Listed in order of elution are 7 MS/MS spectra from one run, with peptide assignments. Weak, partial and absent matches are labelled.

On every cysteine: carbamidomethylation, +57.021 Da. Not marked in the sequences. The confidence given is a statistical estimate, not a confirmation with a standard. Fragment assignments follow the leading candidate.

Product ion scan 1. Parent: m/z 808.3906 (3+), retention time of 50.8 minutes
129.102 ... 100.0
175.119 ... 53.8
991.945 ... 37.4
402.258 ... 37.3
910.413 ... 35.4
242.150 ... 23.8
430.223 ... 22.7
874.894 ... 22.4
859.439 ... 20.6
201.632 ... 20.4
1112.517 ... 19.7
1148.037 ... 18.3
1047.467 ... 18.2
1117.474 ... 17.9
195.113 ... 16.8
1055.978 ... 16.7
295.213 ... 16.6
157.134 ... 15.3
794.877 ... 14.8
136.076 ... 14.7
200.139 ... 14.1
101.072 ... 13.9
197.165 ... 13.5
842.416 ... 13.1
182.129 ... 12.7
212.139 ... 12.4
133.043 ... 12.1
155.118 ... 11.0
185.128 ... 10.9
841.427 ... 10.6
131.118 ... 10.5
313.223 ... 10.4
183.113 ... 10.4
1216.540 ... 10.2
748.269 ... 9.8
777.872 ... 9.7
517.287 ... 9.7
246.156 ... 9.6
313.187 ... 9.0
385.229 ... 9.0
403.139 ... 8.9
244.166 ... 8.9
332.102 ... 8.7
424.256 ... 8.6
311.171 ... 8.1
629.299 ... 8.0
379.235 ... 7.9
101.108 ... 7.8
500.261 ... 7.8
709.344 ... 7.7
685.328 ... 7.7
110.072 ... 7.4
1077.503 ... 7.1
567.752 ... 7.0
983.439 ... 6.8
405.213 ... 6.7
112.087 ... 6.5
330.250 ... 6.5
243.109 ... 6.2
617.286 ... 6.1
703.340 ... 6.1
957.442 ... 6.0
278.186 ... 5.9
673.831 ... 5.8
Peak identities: y1 = 175.12, y17^2 = 991.95, y3 = 402.26, y16^2 = 910.41, internal-LQ = 242.15, y7^2 = 430.22, y15^2 = 874.89, y7 = 859.44, y3^2 = 201.63, y19^2 = 1112.52, y20^2 = 1148.04, y18-17^2 = 1047.47, y9-17 = 1117.47, y18^2 = 1055.98, b3-18 = 295.21, internal-AL-28 = 157.13, y14^2 = 794.88, imm. Y = 136.08, b2 = 200.14, imm. Q = 101.07, y7-17 = 842.42, b2-18 = 182.13, b4-18^2 = 212.14, imm. C(cam) = 133.04, internal-AL = 185.13, y7-18 = 841.43, b3 = 313.22, b2-17 = 183.11, y10-17 = 1216.54, y4 = 517.29, internal-ALQ = 313.19, y3-17 = 385.23, internal-ACGN = 403.14, internal-CGN = 332.10, b4-17 = 424.26, y5-17 = 629.30, a1 = 101.11, y4-17 = 500.26, y12^2 = 709.34, y9^2 = 567.75, y17-17^2 = 983.44, internal-LQY = 405.21, imm. R-17 = 112.09, internal-GNA = 243.11, y10^2 = 617.29, y8-17 = 957.44, y11^2 = 673.83
Rank 1: KALQYACGNALVCDNVEDARR
Match confidence: confident
Alternative assignments: none found
Molecular formula: C99H163N33O34S2
Calculated monoisotopic mass: 2422.1482 Da
Measured neutral mass: 2422.150 Da

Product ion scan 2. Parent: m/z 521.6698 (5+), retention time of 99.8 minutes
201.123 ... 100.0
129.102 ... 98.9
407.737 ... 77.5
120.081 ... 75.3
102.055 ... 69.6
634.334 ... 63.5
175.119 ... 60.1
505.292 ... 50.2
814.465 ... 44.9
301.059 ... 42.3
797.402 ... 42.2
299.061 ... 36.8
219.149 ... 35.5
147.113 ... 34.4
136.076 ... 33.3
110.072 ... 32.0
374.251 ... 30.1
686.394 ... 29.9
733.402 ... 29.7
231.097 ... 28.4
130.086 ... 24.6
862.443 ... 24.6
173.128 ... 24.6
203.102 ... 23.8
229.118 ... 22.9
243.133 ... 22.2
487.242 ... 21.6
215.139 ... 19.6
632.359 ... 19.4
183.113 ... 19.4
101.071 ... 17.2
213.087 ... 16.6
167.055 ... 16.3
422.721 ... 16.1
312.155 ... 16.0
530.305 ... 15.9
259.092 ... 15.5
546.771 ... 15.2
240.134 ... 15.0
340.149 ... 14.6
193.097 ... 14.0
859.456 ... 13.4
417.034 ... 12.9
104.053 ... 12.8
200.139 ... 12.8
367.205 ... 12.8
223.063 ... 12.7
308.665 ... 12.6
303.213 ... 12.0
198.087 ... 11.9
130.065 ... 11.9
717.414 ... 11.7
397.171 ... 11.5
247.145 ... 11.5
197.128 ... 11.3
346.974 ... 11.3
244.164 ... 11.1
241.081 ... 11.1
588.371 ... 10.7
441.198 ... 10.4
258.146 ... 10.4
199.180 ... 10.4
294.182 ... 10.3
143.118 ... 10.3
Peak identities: imm. E = 102.06, y5 = 634.33, y1 = 175.12, y4 = 505.29, y3 = 374.25, y6 = 733.40, y7 = 862.44, y8-18^2 = 487.24, a1 = 101.07, y7-18^2 = 422.72, b3-17 = 312.16, y9^2 = 546.77, imm. M = 104.05, y6^2 = 367.21, y5-18^2 = 308.67, y2 = 303.21, b2-18 = 198.09, b4-17 = 441.20
Rank 1: QSLEEQKKLEGELTEEVEMAKR
Match confidence: probable
Alternative assignments: none found
Molecular formula: C109H186N30O41S
Calculated monoisotopic mass: 2603.3112 Da
Measured neutral mass: 2603.313 Da

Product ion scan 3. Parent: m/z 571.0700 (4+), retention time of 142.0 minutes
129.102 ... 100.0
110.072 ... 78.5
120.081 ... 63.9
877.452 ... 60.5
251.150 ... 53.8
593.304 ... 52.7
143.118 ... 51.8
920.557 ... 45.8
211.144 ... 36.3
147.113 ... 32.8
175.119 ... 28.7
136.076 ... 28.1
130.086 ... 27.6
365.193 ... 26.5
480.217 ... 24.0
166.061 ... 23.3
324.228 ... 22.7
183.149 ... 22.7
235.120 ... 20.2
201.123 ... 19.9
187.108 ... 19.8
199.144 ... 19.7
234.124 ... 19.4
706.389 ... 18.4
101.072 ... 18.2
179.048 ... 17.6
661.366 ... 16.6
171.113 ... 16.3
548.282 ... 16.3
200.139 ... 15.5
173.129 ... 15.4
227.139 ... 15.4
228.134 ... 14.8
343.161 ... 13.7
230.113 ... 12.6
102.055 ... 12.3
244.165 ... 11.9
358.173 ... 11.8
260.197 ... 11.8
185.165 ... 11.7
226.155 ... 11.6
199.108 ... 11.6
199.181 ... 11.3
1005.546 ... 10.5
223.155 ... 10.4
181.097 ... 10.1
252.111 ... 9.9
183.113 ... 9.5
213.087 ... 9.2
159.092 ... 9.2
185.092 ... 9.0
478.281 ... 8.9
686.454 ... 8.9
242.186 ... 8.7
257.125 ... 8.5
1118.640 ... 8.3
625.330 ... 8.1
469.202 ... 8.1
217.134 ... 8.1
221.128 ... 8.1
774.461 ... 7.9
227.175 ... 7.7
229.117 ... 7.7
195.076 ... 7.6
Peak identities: y1-18 = 129.10, imm. H = 110.07, b2 = 251.15, b5 = 593.30, y8 = 920.56, y1 = 147.11, y1-17 = 130.09, b3 = 365.19, internal-HNID = 480.22, b6 = 706.39, imm. Q = 101.07, internal-PHIEAL = 661.37, internal-PHIEA = 548.28, internal-NID = 343.16, imm. E = 102.06, y2 = 260.20, b9 = 1005.55, a2 = 223.16, b4 = 478.28, y2-18 = 242.19
Rank 1: IHNIDIPTTQ(+0.98)QVPHIEALLK
Match confidence: possible
Alternative assignments: IHNIDIPTTQQ(+0.98)VPHIEALLK - possible
These differ only in where the modification sits.
Measured neutral mass: 2280.251 Da

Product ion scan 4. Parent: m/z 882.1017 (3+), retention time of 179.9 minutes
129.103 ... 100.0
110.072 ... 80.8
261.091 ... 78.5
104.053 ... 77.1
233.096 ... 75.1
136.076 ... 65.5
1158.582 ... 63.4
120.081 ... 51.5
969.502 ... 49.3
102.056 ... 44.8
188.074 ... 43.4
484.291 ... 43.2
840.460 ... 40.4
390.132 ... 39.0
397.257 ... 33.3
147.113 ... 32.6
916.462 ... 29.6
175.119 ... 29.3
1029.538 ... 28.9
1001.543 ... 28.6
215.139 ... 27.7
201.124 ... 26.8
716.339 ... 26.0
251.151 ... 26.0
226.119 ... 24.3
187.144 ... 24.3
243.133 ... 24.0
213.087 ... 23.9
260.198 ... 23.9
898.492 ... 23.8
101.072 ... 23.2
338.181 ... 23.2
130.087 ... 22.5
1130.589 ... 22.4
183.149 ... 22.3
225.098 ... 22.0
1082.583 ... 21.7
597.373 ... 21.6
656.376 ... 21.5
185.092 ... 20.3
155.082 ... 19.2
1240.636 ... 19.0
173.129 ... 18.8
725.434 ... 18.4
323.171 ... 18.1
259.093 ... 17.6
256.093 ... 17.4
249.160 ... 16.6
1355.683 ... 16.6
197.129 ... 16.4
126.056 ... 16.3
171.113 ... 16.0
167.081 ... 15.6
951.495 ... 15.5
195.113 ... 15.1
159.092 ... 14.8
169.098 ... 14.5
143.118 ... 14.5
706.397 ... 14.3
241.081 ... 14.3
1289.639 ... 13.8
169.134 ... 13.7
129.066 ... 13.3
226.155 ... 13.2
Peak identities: y1-18 = 129.10, imm. H = 110.07, b2 = 261.09, imm. M = 104.05, a2 = 233.10, b10 = 1158.58, y8 = 969.50, imm. E = 102.06, y4 = 484.29, y7 = 840.46, b3 = 390.13, y3 = 397.26, y1 = 147.11, b8 = 916.46, b9 = 1029.54, a9 = 1001.54, internal-TL = 215.14, internal-IS = 201.12, b6 = 716.34, internal-HL = 251.15, internal-TL-28 = 187.14, internal-EI = 243.13, y2 = 260.20, imm. Q = 101.07, internal-LSH = 338.18, y1-17 = 130.09, a10 = 1130.59, internal-SH = 225.10, y9 = 1082.58, y5 = 597.37, y11 = 1240.64, internal-IS-28 = 173.13, y6 = 725.43, internal-EE = 259.09, y12 = 1355.68, internal-TL-18 = 197.13, internal-IG = 171.11, y8-18 = 951.50, internal-IG-28 = 143.12, internal-EE-18 = 241.08, b11 = 1289.64
Rank 1: MEEIGRISIEMN(+0.98)GTLEDQLSHLK
Match confidence: confident
Alternative assignments: none found
Molecular formula: C111H186N30O40S2
Calculated monoisotopic mass: 2643.2884 Da
Measured neutral mass: 2643.283 Da

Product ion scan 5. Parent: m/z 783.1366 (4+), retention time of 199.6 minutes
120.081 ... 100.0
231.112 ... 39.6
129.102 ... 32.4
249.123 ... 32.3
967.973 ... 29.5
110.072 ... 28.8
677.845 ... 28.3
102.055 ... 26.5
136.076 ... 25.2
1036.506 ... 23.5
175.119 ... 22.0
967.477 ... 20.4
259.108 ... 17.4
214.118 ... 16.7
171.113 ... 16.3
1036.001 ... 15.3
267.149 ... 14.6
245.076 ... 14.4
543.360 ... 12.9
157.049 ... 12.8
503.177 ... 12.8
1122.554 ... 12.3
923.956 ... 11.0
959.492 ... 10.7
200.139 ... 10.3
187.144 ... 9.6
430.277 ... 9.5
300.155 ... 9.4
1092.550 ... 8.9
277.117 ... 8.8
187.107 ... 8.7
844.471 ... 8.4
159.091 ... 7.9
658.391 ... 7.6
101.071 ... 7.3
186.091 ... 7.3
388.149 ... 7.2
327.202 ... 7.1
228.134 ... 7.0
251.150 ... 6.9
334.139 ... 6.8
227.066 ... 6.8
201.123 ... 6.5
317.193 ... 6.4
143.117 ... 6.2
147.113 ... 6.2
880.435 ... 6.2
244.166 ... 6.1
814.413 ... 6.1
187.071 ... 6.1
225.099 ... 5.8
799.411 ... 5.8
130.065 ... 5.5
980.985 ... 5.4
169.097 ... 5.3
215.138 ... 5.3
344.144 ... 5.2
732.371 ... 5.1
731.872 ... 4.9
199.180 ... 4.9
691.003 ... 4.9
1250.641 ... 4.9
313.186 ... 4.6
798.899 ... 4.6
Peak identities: imm. F = 120.08, a2 = 249.12, y16^2 13C = 967.97, imm. H = 110.07, y11^2 = 677.85, a1 = 102.06, imm. Y = 136.08, y17^2 13C = 1036.51, y1 = 175.12, y16^2 = 967.48, b2-18 = 259.11, internal-VN = 214.12, y17^2 = 1036.00, internal-ED = 245.08, b4-18 = 503.18, b20-17^2 = 1122.55, y15^2 = 923.96, internal-NI-28 = 200.14, y18^2 = 1092.55, b2 = 277.12, internal-SV = 187.11, b3-18 = 388.15, internal-VNI = 327.20, internal-NI = 228.13, internal-LH = 251.15, internal-ED-18 = 227.07, internal-VT = 201.12, y14^2 = 880.44, internal-HS = 225.10, internal-SV-18 = 169.10, internal-EDV = 344.14, y17^3 = 691.00, internal-VVN = 313.19, y13^2 = 798.90
Rank 1: EFEDVVNILHSSYLEPTSVTNFNYRR
Match confidence: probable
Alternative assignments: none found
Molecular formula: C140H209N37O45
Calculated monoisotopic mass: 3128.5203 Da
Measured neutral mass: 3128.517 Da

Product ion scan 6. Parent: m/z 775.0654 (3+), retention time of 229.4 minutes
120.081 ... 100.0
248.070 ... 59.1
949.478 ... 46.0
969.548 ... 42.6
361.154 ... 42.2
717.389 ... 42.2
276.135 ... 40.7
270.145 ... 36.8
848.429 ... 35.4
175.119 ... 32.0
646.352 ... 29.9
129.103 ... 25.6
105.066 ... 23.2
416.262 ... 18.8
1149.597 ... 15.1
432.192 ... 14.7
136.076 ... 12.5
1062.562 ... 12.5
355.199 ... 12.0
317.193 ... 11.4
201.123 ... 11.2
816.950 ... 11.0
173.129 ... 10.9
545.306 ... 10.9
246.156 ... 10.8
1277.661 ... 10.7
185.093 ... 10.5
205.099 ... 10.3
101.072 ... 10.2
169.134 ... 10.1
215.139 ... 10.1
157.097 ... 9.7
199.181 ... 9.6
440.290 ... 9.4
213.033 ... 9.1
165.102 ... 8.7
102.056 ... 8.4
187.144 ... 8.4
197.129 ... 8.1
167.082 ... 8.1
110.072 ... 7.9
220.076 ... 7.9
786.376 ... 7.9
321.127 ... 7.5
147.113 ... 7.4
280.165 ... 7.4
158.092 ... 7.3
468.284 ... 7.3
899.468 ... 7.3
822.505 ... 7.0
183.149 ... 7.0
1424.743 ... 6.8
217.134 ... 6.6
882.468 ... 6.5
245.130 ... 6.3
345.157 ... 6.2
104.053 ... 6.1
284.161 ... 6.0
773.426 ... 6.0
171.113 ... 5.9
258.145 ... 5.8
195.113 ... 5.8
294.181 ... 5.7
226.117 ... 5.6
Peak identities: imm. F = 120.08, b2 = 248.07, y9 = 949.48, b3 = 361.15, y7 = 717.39, internal-FGA = 276.14, y8 = 848.43, y1 = 175.12, y6 = 646.35, y4 = 416.26, y11 = 1149.60, b4 = 432.19, y10 = 1062.56, internal-PSLG = 355.20, y3 = 317.19, internal-SL = 201.12, internal-SL-28 = 173.13, y5 = 545.31, y2 = 246.16, y13 = 1277.66, internal-PS = 185.09, internal-FG = 205.10, internal-LT = 215.14, internal-PS-28 = 157.10, imm. E = 102.06, internal-LT-28 = 187.14, internal-LT-18 = 197.13, internal-PS-18 = 167.08, a2 = 220.08, b8 = 786.38, y1-17 = 158.09, internal-PSLGL = 468.28, b9 = 899.47, internal-CLA = 345.16, imm. M = 104.05, internal-LG = 171.11, internal-SLG = 258.15
Rank 1: SCLAPSLGLFGASLTMATEVAAR
Match confidence: confident
Alternative assignments: none found
Molecular formula: C100H167N27O32S2
Calculated monoisotopic mass: 2322.1712 Da
Measured neutral mass: 2322.174 Da

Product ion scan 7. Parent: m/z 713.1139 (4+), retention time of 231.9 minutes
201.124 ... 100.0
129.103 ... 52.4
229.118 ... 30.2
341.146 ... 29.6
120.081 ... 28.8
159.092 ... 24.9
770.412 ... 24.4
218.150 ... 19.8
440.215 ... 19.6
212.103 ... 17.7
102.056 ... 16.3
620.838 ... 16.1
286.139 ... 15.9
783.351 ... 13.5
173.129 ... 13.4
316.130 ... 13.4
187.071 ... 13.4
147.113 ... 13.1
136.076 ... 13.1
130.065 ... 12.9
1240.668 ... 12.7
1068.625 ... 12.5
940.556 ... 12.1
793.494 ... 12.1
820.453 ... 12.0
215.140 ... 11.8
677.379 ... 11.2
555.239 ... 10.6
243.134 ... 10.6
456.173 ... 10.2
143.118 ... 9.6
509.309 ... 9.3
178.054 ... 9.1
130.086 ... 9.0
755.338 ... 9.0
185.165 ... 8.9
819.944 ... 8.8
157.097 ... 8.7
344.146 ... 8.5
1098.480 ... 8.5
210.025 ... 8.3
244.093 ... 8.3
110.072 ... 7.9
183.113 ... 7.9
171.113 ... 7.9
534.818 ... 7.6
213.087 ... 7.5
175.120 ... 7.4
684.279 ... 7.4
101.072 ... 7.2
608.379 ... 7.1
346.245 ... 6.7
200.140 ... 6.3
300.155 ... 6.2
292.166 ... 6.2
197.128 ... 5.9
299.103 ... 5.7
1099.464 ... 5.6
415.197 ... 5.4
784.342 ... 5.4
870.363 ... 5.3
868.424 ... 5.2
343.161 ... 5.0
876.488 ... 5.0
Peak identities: a2 = 201.12, y1-18 = 129.10, b2 = 229.12, internal-PNE = 341.15, imm. F = 120.08, imm. W = 159.09, y15^2 = 770.41, y2 = 218.15, internal-LDPN = 440.22, internal-PN = 212.10, imm. E = 102.06, y12^2 = 620.84, internal-VGE = 286.14, b7 = 783.35, internal-WE = 316.13, internal-GE = 187.07, y1 = 147.11, imm. Y = 136.08, y12 = 1240.67, y10 = 1068.63, y8 = 940.56, y7 = 793.49, y16^2 13C = 820.45, internal-EI-28 = 215.14, y13^2 = 677.38, b5 = 555.24, internal-EI = 243.13, internal-DPNE = 456.17, internal-LG-28 = 143.12, y4 = 509.31, y1-17 = 130.09, internal-PNEVWE = 755.34, y16^2 = 819.94, internal-VG = 157.10, b3 = 344.15, b9 = 1098.48, internal-NE = 244.09, internal-LG = 171.11, y10^2 = 534.82, internal-DP = 213.09, b6 = 684.28, y5 = 608.38, y3 = 346.25, y2-18 = 200.14, internal-GEL = 300.16, internal-YK = 292.17, internal-EVW = 415.20, internal-NEV = 343.16, y17^2 = 876.49
Rank 1: DLDPNEVWEIVGELGDGAFGKVYKAK
Match confidence: confident
Alternative assignments: none found
Molecular formula: C130H197N31O41
Calculated monoisotopic mass: 2848.4283 Da
Measured neutral mass: 2848.426 Da

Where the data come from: The specimen is from Homo sapiens. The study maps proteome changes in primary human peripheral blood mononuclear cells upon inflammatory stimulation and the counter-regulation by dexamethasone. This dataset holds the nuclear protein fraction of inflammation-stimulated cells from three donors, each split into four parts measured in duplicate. Experimental condition: material: peripheral blood mononuclear cells; treatment: inflammatory stimulation; extract: nuclear proteins; method: Q Exactive LC-MS/MS. Proteolytic enzyme: trypsin. The peptide ions were fragmented by HCD.